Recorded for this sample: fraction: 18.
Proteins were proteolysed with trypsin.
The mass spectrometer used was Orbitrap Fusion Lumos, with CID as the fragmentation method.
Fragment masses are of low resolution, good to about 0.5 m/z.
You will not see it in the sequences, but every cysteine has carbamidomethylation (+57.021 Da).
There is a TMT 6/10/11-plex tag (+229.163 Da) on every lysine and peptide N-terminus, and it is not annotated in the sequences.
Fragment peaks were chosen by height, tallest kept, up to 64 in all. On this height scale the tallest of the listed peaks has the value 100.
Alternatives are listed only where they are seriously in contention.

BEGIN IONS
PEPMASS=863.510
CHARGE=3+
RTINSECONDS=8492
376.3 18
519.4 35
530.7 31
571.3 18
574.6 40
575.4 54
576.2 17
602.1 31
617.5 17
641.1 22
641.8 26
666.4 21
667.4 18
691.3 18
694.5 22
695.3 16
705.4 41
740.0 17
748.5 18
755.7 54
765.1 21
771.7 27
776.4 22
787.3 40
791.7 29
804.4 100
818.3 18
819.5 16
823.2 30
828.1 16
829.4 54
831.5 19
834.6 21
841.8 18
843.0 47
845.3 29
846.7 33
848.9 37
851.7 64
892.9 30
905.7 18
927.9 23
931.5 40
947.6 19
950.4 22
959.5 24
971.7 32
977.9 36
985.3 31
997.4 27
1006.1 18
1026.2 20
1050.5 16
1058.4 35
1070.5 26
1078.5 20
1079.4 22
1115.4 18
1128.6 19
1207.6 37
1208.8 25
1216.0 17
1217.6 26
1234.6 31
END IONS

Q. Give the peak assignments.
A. b5 705.4 | y12++ 787.3 | b6 804.4 | y5 831.5 | y14++ 892.9 | y7 959.5 | y16++ 977.9 | b8-H2O 997.4 | b16++ 1058.4 | y8-NH3 1070.5 | y18++ 1078.5 | b9 1128.6 | b19++ 1207.6 | y9-NH3 1217.6 | y9 1234.6

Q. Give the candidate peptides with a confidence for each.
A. FGTVAVPNILLFQGAKPMAR
ID confidence: very high

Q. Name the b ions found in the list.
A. b5, b6, b9, b16 and b19.

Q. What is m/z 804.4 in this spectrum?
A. The signal at m/z 804.4 is annotated b6: the first 6 residues (FGTVAV), charge 1+.

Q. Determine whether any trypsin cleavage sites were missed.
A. None were missed.

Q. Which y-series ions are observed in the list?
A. y5, y7, y9, y12, y14, y16 and y18.